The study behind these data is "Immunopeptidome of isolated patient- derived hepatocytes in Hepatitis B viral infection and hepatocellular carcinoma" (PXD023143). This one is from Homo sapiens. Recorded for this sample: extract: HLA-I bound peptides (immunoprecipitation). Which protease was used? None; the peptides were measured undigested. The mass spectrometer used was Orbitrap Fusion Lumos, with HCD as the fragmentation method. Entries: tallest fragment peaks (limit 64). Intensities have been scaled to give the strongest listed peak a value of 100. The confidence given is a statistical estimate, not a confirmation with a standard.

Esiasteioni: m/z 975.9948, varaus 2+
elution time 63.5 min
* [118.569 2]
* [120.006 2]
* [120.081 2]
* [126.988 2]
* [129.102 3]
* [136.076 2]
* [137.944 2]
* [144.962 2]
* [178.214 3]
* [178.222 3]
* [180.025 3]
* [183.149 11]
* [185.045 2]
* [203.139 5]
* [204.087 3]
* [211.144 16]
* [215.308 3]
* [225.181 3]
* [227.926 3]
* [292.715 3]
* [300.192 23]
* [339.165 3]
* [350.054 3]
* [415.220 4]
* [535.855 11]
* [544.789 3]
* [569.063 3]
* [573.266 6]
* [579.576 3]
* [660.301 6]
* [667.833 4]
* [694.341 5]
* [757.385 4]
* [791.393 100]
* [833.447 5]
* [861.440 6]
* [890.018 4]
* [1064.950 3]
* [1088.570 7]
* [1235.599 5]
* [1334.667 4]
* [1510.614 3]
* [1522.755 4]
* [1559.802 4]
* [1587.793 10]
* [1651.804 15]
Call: ARSASSSTINLM[Oxidation]VSTEPLA - 90%
Elemental formula: C80H139N23O31S
Share of listed intensity explained: 28%
Precursor neutral mass: 1949.975 Da
Residues whose order the peaks leave open: A1-I9, N10-L11, S14-T15, L18-A19
Fragment annotation: 300.192 (y3), 1651.804 (b16), 1587.793 (b16-CH4SO), 1088.570 (b11), 861.440 (b9), 833.447 (a9), 1235.599 (b12), 203.139 (y2), 1522.755 (b15), 1334.667 (b13), 667.833 (b13++), 544.789 (b11++)